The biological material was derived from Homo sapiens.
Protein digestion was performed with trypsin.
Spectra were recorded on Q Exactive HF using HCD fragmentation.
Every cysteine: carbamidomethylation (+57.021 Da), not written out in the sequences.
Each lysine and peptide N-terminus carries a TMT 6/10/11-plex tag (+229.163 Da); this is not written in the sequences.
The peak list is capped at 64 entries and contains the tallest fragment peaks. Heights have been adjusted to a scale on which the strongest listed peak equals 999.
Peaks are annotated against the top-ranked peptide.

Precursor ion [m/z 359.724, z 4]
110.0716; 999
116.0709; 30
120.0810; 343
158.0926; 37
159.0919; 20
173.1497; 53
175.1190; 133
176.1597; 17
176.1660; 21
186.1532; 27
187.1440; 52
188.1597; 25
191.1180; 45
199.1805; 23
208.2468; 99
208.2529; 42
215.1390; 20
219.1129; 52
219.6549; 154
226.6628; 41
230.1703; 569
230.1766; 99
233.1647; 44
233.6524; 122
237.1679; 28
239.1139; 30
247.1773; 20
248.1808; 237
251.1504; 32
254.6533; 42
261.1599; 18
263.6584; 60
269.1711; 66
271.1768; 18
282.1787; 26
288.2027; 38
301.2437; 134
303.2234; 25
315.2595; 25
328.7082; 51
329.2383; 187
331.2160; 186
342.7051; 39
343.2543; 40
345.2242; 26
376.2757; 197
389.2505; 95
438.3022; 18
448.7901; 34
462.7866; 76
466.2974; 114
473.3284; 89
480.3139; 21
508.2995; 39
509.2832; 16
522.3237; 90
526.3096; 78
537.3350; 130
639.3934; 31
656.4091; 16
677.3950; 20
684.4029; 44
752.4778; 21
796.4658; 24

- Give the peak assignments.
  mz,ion
110.0716,imm H
230.1703,intact tag
120.0810,imm F
329.2383,b1
301.2437,a1
175.1190,y1
537.3350,b3
233.6524,b2(2+)
466.2974,b2
389.2505,y3
526.3096,y4
269.1711,b3(2+)
263.6584,y4(2+)
187.1440,internal TL-28
219.1129,internal AF
191.1180,internal AF-28
233.1647,internal FL-28
684.4029,b4
254.6533,y4-18(2+)
342.7051,b4(2+)
508.2995,y4-18
288.2027,y2
158.0926,y1-17
251.1504,internal IH
639.3934,y5
239.1139,internal HT
752.4778,y6
215.1390,internal TL
438.3022,a2
261.1599,internal FL
271.1768,y2-17
509.2832,y4-17
656.4091,a4

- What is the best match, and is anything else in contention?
  1) VHAFLIHTLR, probability 0.99

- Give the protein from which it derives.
  AP-5 complex subunit sigma-1 (AP5S1, Q9NUS5), residues 2 to 11.

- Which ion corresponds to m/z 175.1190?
  The peak at m/z 175.1190 comes from y1, that is, the last residue (R), charge 1+.

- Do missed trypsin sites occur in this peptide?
  Count: 0.